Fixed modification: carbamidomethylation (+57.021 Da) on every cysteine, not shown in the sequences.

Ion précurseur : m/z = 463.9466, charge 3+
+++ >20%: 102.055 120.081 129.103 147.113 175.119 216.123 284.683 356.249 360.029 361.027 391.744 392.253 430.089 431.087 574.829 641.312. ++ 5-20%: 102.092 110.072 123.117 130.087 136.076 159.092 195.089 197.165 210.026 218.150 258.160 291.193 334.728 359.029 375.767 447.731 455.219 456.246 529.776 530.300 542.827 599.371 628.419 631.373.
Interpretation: KITTAM(ox)RLVAAAK (prob. 0.90)
Modifications: oxidation on M6
Calculated mass: 1388.8174 Da
Bonds covered: 5 of 12
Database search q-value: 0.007
Protein match: ATP synthase gamma chain, chloroplastic (ATP, D8LBF0)
Order not shown by the fragments: T3-A5, M6-A11
Fragment annotation: 147.113 y1 +K | 218.150 y2 +A | 574.829 y11(2+) | 631.373 y12(2+) +I | 258.160 b5(2+) | 129.103 y1-H2O | 130.087 y1-NH3 | 542.827 y11-CH4SO(2+) | 599.371 y12-CH4SO(2+)

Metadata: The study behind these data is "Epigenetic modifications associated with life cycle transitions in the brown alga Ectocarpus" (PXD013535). Sample: Ectocarpus siliculosus. The sample: strain: Ec32; material: histones from isolated nuclei; extract: acid-extracted histones, SDS-PAGE gel band, protease digest. The protein sample was treated with trypsin for digestion. MS/MS on Q Exactive HF-X, fragmentation by HCD.